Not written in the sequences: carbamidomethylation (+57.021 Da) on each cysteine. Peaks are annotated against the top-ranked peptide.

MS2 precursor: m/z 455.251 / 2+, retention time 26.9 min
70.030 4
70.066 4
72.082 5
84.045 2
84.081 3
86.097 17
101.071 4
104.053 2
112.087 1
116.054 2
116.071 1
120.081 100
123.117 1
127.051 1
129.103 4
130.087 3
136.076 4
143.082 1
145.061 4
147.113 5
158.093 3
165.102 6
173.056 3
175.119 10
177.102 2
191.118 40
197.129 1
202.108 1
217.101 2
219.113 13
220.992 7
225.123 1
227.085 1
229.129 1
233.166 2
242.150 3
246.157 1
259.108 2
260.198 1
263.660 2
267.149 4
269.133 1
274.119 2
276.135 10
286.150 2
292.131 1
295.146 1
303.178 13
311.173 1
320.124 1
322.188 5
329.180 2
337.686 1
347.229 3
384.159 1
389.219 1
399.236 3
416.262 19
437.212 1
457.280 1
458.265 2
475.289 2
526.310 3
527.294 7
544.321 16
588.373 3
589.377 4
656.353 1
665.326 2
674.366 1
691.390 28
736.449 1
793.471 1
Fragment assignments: y1 at 175.119, y2 at 246.157, y3 at 303.178, y4 at 416.262, y5 at 544.321, y6 at 691.390, b2 at 219.113, y1-NH3 at 158.093, y2-NH3 at 229.129, y3-NH3 at 286.150, y4-NH3 at 399.236, y5-NH3 at 527.294, y6-NH3 at 674.366, y6-NH3++ at 337.686, a2 at 191.118, internal-QL at 242.150, internal-FF-CO at 267.149, internal-FQ at 276.135, internal-FF at 295.146, internal-FQL at 389.219, immonium Q-NH3 at 84.045, immonium L/I at 86.097, immonium Q at 101.071, immonium R-NH3 at 112.087, immonium F at 120.081
Peptide matches:
- AFFQLGAR (0.99)
Elemental formula: C43H64N12O10
Cleavages seen: 6 of 7
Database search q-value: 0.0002
Neutral mass: 908.487 Da

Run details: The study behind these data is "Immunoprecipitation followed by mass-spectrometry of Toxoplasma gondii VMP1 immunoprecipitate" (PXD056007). The sample analysed here came from Toxoplasma gondii RH. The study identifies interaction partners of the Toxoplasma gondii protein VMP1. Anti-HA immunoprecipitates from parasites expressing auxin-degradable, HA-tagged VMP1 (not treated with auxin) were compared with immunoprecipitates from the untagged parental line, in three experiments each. Recorded for this sample: strain: RH TIR1; material: tachyzoites grown in human foreskin fibroblasts; genotype: VMP1 auxin-inducible degron, HA-tagged; treatment: no auxin (IAA); time: 48 h post-infection; extract: anti-HA immunoprecipitate. Proteolytic enzyme: trypsin. Instrument: Q Exactive HF (fragmentation by HCD).